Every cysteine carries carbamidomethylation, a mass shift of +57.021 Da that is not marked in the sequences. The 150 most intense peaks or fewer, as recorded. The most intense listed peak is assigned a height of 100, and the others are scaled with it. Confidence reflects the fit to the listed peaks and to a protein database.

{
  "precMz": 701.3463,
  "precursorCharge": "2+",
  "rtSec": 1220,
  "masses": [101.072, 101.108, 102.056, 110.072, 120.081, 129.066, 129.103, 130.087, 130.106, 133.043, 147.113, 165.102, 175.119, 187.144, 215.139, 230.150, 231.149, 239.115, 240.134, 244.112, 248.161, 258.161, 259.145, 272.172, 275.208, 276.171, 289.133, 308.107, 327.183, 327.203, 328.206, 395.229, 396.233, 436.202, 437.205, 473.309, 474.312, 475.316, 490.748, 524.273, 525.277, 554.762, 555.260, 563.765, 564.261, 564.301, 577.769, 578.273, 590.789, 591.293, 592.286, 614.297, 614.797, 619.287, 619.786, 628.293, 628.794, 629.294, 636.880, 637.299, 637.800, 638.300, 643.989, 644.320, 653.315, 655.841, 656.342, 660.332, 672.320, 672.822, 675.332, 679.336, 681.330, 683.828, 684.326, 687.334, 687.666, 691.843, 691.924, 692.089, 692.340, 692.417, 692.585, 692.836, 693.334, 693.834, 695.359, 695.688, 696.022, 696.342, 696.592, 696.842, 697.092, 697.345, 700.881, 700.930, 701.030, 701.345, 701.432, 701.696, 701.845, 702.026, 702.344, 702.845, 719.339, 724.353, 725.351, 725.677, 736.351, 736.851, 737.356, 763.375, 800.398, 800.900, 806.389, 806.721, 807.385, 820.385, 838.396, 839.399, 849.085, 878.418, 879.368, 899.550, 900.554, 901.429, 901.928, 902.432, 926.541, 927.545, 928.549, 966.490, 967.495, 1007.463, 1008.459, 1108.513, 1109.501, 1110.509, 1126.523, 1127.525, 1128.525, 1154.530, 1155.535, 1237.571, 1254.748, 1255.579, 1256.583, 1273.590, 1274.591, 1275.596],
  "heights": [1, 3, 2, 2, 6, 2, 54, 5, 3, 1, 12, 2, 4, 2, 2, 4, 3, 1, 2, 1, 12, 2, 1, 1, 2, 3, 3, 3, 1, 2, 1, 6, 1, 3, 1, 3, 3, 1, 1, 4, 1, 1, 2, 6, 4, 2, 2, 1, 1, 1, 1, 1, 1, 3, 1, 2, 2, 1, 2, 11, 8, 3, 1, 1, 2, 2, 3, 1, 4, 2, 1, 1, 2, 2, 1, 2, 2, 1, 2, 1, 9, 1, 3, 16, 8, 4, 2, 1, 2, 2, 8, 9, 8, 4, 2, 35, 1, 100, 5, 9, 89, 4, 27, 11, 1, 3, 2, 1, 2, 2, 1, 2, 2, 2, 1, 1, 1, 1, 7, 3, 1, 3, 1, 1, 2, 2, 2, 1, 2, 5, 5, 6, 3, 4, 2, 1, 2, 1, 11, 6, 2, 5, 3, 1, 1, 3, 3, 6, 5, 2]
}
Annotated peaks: 101.108 [a1] | 102.056 [imm. E] | 120.081 [imm. F] | 129.103 [y1-H2O] | 130.087 [y1-NH3] | 130.106 [y1-H2O 13C] | 133.043 [imm. C(cam)] | 147.113 [y1] | 230.150 [y2-H2O] | 248.161 [y2] | 258.161 [b2-H2O] | 259.145 [b2-NH3] | 276.171 [b2] | 289.133 [int(CK)] | 308.107 [int(FC)] | 395.229 [y3] | 396.233 [y3 13C] | 436.202 [b3] | 437.205 [b3 13C] | 524.273 [y4] | 525.277 [y4 13C] | 554.762 [y9-H2O(2+)] | 563.765 [y9(2+)] | 564.301 [b4] | 577.769 [b9(2+)] | 578.273 [b9(2+) 13C] | 619.287 [b10-H2O(2+)] | 619.786 [b10-H2O(2+) 13C] | 628.293 [b10(2+)] | 628.794 [b10(2+) 13C] | 629.294 [b10(2+) 13C2] | 637.299 [y10(2+)] | 637.800 [y10(2+) 13C] | 638.300 [y10(2+) 13C2] | 653.315 [y5] | 660.332 [b5-H2O] | 692.340 [precursor-H2O(2+)] | 692.836 [precursor-NH3(2+)] | 693.334 [precursor-NH3(2+) 13C] | 693.834 [precursor-NH3(2+) 13C2] | 701.345 [precursor(2+)] | 701.845 [precursor(2+) 13C] | 702.344 [precursor(2+) 13C2] | 702.845 [precursor(2+) 13C3] | 724.353 [y6] | 725.351 [y6 13C] | 820.385 [y7-H2O] | 838.396 [y7] | 839.399 [y7 13C] | 878.418 [b7] | 966.490 [y8] | 967.495 [y8 13C] | 1007.463 [b8] | 1008.459 [b8 13C] | 1108.513 [y9-H2O] | 1109.501 [y9-NH3] | 1110.509 [y9-NH3 13C] | 1126.523 [y9] | 1127.525 [y9 13C] | 1128.525 [y9 13C2] | 1154.530 [b9] | 1155.535 [b9 13C] | 1237.571 [b10-H2O] | 1255.579 [b10] | 1256.583 [b10 13C] | 1273.590 [y10] | 1274.591 [y10 13C] | 1275.596 [y10 13C2]
Best candidate: KFCKNAEEFTK (prob. 99%)
Elemental formula: C62H96N16O19S
Calculated monoisotopic mass: 1400.6758 Da
Share of listed intensity explained: 71%
Backbone bonds with an ion: 10 of 10
Order not fixed by the main ion series: none

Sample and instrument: Biological source: Homo sapiens. The sample: strain: K562; material: cytoplasmic fraction; extract: total protein; method: nanoLC-MS/MS Q Exactive Plus, data-dependent. Digestion protease: trypsin. Fragment ions were generated by HCD.